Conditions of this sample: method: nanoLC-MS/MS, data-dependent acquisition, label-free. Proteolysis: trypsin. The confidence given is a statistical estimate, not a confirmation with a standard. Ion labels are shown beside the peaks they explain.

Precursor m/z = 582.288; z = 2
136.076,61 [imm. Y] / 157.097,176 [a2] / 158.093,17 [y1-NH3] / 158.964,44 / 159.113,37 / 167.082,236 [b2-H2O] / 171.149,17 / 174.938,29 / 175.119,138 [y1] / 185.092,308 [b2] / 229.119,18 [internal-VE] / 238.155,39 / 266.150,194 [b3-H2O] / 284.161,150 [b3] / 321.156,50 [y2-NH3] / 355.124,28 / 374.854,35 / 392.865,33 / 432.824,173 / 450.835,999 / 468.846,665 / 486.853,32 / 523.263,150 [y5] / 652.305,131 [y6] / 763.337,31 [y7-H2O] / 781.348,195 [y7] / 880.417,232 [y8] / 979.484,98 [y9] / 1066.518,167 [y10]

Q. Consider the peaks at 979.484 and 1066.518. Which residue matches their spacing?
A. The spacing comes out at 87.034. That corresponds to serine (S), residue mass 87.032.

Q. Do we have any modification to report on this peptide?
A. No.

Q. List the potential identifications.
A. PSVVEEGGAYR
Match confidence: secure, 99%